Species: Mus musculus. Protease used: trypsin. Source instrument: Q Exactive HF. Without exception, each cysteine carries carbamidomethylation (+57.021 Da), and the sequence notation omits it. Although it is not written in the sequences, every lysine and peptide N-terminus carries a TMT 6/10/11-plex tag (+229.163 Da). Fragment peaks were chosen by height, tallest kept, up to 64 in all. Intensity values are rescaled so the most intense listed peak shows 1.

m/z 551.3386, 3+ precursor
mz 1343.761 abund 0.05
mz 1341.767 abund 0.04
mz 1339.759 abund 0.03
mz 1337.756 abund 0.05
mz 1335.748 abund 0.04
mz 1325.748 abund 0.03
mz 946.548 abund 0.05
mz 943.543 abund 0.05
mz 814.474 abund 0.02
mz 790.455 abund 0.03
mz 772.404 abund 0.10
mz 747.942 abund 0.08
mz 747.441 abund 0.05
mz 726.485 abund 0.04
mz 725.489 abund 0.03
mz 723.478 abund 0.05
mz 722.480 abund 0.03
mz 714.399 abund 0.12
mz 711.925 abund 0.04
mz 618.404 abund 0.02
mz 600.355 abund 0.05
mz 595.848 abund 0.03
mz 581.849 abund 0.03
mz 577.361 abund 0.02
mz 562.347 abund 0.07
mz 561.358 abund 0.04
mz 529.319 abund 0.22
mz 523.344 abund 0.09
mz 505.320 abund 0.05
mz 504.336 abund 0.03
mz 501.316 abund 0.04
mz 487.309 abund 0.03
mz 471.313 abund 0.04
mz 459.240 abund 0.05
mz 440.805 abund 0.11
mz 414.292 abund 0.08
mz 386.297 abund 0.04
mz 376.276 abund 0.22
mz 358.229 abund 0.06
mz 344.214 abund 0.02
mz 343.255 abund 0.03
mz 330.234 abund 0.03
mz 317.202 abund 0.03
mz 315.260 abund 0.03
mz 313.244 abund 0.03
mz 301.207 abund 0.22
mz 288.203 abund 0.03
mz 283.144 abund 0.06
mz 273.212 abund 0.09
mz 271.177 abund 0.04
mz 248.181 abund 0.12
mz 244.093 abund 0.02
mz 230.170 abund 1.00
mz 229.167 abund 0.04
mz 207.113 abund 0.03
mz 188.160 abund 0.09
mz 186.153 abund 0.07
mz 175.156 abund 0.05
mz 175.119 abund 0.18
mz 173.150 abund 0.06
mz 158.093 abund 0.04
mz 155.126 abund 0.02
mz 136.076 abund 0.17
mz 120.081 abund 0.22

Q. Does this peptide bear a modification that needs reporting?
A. No.

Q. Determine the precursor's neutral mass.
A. 1650.994 Da. Working: subtract the proton mass 1.00728 from the m/z, then multiply by 3.

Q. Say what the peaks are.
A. 120.081 Imm-F | 230.170 tag ion | 273.212 a1+ | 301.207 b1+ | 376.276 y1+ | 386.297 a2+ | 414.292 b2+ | 440.805 y3++ | 523.344 y2+ | 529.319 b3+ | 562.347 y5++ | 772.404 b5+

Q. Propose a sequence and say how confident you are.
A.
  AIDQDKFK	99%

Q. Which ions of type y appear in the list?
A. y1, y2, y3 and y5.

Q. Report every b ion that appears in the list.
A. b1, b2, b3 and b5.